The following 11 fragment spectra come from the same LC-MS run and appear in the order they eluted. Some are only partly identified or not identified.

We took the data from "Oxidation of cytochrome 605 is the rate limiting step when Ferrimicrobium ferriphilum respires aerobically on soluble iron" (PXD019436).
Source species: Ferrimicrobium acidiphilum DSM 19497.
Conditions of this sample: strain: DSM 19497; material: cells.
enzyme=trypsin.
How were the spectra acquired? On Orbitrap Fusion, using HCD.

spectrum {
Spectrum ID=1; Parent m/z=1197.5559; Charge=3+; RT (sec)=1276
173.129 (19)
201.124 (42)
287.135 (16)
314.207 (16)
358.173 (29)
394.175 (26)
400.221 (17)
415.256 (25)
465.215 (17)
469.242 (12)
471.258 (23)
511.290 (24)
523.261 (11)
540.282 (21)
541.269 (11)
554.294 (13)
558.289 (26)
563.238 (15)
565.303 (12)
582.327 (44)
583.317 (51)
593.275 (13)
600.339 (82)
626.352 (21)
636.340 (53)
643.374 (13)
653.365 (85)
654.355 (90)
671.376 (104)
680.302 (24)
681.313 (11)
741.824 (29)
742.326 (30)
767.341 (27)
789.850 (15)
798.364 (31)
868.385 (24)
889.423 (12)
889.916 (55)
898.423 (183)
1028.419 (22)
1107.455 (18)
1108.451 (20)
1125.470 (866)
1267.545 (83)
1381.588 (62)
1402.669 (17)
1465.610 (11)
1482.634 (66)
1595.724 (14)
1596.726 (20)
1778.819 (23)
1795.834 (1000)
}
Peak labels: none made
Likeliest peptide: not identified
Neutral mass: 3589.646 Da

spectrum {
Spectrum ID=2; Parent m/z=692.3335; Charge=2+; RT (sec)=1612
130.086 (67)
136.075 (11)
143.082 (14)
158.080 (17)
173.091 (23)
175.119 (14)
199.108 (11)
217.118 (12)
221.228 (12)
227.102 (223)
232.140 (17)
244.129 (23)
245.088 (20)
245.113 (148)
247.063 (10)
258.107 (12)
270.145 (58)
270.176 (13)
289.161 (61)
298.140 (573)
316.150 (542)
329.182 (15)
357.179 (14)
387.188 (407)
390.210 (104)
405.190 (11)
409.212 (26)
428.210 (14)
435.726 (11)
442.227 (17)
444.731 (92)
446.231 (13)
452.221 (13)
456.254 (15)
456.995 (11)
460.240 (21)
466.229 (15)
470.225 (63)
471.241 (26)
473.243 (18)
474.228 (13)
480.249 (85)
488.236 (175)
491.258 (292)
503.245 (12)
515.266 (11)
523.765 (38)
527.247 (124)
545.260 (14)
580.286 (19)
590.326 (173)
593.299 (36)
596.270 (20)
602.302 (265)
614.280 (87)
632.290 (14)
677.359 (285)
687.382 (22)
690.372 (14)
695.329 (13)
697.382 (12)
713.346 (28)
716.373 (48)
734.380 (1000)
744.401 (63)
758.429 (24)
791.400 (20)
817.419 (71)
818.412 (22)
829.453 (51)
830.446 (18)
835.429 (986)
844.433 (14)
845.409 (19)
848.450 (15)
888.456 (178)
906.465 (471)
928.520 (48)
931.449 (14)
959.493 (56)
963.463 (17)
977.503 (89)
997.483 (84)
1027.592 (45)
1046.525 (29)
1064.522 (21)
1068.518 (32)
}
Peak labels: none made
Likeliest peptide: none found
Neutral mass: 1382.652 Da
Several fragments fit a peptide of similar m/z: AEGVVVAASVTPQR [z=2] - y1 175.119, b3 258.107, b4 357.179, y6 687.382, y8 829.453, y9 928.520, y10 1027.592

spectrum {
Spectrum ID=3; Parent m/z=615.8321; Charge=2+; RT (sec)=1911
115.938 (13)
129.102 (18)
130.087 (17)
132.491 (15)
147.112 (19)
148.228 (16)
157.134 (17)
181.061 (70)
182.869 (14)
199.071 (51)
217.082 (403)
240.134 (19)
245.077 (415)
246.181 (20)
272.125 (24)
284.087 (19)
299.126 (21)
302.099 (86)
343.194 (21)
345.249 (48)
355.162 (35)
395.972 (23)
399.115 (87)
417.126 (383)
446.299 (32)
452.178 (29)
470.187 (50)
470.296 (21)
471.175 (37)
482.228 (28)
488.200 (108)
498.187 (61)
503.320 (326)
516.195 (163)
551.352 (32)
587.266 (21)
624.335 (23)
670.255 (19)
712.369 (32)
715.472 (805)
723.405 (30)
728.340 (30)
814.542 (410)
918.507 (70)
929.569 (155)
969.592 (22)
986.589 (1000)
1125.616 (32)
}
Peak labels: none made
Likeliest peptide: none found
Neutral mass: 1229.650 Da

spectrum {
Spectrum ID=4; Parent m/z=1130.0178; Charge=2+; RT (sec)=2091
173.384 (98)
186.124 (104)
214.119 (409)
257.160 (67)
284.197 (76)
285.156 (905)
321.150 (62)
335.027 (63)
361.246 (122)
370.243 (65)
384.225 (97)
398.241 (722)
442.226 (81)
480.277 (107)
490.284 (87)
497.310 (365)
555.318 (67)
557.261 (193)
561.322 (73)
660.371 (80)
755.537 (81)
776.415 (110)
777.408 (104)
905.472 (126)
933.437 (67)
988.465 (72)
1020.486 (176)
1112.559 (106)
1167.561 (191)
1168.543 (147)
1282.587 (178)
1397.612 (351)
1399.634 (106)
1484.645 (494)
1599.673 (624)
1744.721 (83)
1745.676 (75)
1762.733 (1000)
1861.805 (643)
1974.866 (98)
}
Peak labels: none made
Likeliest peptide: unidentified
Neutral mass: 2258.021 Da
Several fragments fit a peptide of similar m/z: NVAIVYDSNDFDQSQAETLK [z=2] - b2 214.119, b3 285.156, y3 361.246, b4 398.241, y4 490.284, b5 497.310, y5 561.322, b6 660.371, y7 776.415

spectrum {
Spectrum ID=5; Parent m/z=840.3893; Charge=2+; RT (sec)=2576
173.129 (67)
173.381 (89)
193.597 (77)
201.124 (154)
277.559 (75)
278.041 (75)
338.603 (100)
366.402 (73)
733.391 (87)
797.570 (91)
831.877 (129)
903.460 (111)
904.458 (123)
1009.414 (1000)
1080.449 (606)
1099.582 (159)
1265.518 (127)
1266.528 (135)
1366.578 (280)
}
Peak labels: none made
Likeliest peptide: unidentified
Neutral mass: 1678.764 Da

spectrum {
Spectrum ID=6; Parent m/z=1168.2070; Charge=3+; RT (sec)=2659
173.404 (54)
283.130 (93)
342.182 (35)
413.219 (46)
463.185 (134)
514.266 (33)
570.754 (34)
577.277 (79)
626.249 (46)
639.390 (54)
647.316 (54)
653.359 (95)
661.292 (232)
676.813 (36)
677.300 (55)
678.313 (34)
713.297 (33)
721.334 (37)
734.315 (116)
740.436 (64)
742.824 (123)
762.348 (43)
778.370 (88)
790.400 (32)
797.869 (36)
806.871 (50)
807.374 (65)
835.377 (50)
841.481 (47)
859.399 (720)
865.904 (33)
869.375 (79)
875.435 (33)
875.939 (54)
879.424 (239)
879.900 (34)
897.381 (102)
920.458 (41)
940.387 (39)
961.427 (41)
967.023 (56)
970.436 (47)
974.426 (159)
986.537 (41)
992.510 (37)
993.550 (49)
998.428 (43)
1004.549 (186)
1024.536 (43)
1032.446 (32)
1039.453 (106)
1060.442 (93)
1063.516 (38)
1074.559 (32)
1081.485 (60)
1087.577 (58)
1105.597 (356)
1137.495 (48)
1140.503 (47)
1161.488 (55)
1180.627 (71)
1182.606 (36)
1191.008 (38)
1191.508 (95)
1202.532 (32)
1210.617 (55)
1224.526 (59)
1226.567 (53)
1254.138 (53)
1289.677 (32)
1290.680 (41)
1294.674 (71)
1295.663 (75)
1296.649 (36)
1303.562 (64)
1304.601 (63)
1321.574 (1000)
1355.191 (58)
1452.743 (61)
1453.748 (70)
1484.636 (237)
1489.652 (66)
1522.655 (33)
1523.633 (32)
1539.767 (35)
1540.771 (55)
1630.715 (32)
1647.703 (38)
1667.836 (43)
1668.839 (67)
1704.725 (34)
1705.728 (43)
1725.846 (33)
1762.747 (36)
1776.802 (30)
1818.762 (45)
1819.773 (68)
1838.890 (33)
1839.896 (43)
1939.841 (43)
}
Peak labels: none made
Likeliest peptide: unassigned
Neutral mass: 3501.599 Da

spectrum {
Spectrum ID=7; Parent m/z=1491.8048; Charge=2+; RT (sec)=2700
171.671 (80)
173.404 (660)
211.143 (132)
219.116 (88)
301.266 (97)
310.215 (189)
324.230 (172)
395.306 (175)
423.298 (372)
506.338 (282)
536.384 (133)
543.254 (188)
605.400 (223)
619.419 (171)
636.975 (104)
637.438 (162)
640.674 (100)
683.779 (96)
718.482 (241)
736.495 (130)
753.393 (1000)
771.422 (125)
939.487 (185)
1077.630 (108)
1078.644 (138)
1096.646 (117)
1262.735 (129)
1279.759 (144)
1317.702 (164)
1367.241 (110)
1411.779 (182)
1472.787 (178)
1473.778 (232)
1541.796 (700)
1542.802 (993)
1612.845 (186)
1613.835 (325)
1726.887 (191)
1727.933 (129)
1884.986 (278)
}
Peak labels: none made
Likeliest peptide: no reliable match
Neutral mass: 2981.595 Da

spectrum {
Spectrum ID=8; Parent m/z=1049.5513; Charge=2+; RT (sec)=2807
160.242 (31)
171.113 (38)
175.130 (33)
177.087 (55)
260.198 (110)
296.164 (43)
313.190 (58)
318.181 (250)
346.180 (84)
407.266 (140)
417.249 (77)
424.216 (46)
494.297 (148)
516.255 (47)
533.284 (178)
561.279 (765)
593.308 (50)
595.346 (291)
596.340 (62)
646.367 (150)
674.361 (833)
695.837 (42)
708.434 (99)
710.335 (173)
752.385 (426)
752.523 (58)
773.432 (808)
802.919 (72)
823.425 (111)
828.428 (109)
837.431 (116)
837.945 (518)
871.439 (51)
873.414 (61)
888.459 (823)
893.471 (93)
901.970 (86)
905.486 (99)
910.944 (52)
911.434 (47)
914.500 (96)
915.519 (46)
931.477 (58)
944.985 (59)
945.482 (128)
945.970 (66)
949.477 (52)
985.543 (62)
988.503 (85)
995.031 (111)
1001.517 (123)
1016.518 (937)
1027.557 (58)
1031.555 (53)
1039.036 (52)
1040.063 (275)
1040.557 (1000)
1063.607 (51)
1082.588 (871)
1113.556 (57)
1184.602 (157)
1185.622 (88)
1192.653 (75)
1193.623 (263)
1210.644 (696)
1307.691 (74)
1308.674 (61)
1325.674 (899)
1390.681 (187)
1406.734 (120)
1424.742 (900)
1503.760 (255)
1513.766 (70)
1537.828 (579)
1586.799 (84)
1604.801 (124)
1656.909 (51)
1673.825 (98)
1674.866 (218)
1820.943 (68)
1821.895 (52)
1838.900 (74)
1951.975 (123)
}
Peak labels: none made
Likeliest peptide: not identified
Neutral mass: 2097.088 Da
Several fragments fit a peptide of similar m/z: QALQHLVDQPAWITSFLK [z=2] - y2 260.198, b3 313.190, y3 407.266, y4 494.297, y5 595.346, y6 708.434, b8 905.486

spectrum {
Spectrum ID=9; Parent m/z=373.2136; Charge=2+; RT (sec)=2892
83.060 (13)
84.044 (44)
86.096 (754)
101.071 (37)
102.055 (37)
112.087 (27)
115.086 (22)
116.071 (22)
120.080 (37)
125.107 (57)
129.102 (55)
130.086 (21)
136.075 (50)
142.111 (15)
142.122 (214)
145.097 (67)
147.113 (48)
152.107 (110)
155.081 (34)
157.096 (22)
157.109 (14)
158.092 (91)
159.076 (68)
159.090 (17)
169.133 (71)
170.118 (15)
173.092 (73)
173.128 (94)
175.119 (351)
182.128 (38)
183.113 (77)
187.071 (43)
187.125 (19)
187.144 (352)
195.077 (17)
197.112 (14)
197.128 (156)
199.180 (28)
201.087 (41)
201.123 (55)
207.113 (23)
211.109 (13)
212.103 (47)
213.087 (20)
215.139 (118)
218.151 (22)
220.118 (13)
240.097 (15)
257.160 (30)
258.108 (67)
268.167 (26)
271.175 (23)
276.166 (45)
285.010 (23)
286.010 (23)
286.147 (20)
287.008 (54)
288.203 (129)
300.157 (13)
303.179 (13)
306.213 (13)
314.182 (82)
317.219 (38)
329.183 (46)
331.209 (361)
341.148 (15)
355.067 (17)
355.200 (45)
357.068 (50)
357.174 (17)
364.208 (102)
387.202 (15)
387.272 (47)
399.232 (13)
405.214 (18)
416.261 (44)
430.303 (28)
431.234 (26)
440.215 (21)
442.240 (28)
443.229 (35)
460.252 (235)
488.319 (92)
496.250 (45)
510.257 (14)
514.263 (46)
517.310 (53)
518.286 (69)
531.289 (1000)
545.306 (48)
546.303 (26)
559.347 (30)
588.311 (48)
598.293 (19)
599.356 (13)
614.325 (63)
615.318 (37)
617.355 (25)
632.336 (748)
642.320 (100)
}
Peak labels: {"imm E-18": 84.044, "imm L/I": 86.096, "imm E": 102.055, "imm R-17": 112.087, "internal-GV-28": 129.102, "internal-TA-28": 145.097, "internal-TA-18": 155.081, "internal-GV": 157.096, "y1-18": 157.109, "y1-17": 158.092, "internal-EG-28": 159.076, "internal-TA": 173.092, "y1": 175.119, "internal-EG": 187.071, "a2": 187.144, "b2-18": 197.128, "internal-AE": 201.087, "b2": 215.139, "internal-AEG-18": 240.097, "y2-17": 257.160, "internal-AEG": 258.108, "b3-18": 268.167, "y3-17": 314.182, "y3": 331.209, "internal-AEGV": 357.174, "precursor-18^2+": 364.208, "y4-18": 442.240, "y4-17": 443.229, "y4": 460.252, "y5-17": 514.263, "y5": 531.289, "y6-18": 614.325, "y6": 632.336}
Likeliest peptide: LTAEGVR
How sure: 90%
Runners-up: none in contention
Mods: none
Chemical formula: C31H56N10O11
Neutral mass: 744.413 Da

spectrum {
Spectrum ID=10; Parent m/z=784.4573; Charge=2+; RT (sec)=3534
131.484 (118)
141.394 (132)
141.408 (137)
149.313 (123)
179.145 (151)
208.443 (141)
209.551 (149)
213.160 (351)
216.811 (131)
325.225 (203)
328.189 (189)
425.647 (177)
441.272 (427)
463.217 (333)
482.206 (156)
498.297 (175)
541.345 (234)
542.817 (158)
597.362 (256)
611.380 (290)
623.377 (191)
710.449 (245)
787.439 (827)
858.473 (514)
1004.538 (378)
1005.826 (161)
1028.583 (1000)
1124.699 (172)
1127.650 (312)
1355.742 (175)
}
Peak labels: none made
Likeliest peptide: no confident match
Neutral mass: 1566.900 Da

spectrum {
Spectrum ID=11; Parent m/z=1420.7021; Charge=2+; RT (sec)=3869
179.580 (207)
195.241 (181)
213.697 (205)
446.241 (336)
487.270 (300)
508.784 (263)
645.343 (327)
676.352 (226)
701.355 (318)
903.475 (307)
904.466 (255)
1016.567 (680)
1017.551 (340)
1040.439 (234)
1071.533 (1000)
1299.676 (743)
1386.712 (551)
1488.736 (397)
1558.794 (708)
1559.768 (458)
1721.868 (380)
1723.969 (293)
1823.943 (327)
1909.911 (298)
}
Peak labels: none made
Likeliest peptide: no peptide assigned
Neutral mass: 2839.390 Da